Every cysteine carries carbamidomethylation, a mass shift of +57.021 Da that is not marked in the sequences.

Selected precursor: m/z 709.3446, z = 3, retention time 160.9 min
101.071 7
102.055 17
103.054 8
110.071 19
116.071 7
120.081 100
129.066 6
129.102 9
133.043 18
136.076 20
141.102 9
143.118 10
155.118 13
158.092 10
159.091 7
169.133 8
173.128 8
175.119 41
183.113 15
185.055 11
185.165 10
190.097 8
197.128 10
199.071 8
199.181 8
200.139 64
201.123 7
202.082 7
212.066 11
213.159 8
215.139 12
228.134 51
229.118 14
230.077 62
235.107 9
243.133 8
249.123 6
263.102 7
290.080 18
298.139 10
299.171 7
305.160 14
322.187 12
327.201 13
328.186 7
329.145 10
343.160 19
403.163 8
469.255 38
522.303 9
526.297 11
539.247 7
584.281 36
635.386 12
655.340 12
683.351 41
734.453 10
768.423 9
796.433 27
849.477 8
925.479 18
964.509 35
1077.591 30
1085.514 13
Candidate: NIVQAEIDSACELVDFFR
Match confidence: 99%
Mods: only the fixed ones
Formula: C93H144N24O31S
Precursor error: -1.4 ppm
Matched intensity: 62%
Bonds covered: 13 of 17
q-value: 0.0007
Protein: Multifunctional fusion protein (Bma-alh-6, A0A0J9Y7J2)
Residues: 161-178
Observed mass: 2125.012 Da
Ion assignments:
immonium Q: 101.07
immonium E: 102.06
immonium F: 120.08
immonium C(cam): 133.04
y1-NH3: 158.09
y1: 175.12
internal IV-CO: 185.17
a2: 200.14
internal ID-CO: 201.12
internal IV: 213.16
internal EI-CO: 215.14
b2: 228.13
internal ID: 229.12
internal DF-CO: 235.11
internal EI: 243.13
internal DF: 263.10
internal CE: 290.08
internal VQA: 299.17
y2-NH3: 305.16
y2: 322.19
b3: 327.20
internal LVD: 328.19
internal QAE: 329.15
internal CEL: 403.16
y3: 469.26
b5: 526.30
y4: 584.28
b6: 655.34
y5: 683.35
b7: 768.42
y6: 796.43
y7: 925.48
y8: 1085.51

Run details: The material is from Brugia malayi. Sample conditions: material: microfilariae; time: microfilariae; treatment: PNGase F deglycosylation in 18O water; extract: total tryptic peptides (no enrichment). Proteolysis was carried out with trypsin. Mass spectrometer: Q Exactive. Fragmentation method: HCD.